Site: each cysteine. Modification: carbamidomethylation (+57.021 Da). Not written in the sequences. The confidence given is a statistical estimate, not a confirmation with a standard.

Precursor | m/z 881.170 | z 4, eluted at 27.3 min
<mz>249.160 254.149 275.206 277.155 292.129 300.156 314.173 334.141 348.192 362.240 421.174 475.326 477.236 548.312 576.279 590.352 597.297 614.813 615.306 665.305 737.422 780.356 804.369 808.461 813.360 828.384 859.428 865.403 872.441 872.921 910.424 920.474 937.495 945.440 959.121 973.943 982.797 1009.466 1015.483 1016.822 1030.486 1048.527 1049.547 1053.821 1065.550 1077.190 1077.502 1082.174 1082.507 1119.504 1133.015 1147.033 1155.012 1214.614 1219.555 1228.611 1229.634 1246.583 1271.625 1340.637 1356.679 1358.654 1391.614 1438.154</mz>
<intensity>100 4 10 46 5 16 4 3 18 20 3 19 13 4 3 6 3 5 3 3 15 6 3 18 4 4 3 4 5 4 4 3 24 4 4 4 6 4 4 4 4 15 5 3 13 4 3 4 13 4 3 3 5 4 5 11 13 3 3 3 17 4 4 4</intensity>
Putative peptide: YLAEVACGDDRKQTIDNSQGAYQEAFDISKK with an M+1 precursor, probability 60%; or YLAEVACGDDRKQTIDN[Deamidated]SQGAYQEAFDISKK, probability 15%; or YLAEVACGDDRKQTIDNSQ[Deamidated]GAYQEAFDISKK, probability 10%; or none of these, probability 15%
Protein match: 14-3-3 protein theta (YWHAQ, P27348)
Protein positions: 128-158
Protein's organism: Homo sapiens
Ions assigned (first sequence): 249.160 a_2; 275.206 y_2; 277.155 b_2; 292.129 int(YQ); 300.156 int(AEV); 314.173 int(LAE); 334.141 int(AFD); 348.192 b_3; 362.240 y_3; 421.174 int(YQE); 475.326 y_4; 477.236 b_4; 590.352 y_5; 614.813 y_10(2+); 737.422 y_6; 804.369 b_14(2+); 808.461 y_7; 920.474 y_8-NH3; 937.495 y_8; 1015.483 y_27(3+); 1048.527 y_9-NH3; 1053.821 b_28(3+); 1065.550 y_9; 1082.174 y_29(3+); 1082.507 y_29(3+) iso1; 1147.033 b_21(2+); 1219.555 b_22-H2O(2+); 1228.611 y_10; 1271.625 y_22(2+); 1356.679 y_12

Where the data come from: Source organism: Homo sapiens. Sample details: material: lung tissue; clinical group: lung squamous cell carcinoma tumor; method: label-free LC-MS/MS, Q Exactive, basic reversed-phase fractionation; fraction: bRPLC fraction 06. The protease here was trypsin. Fragmented by HCD.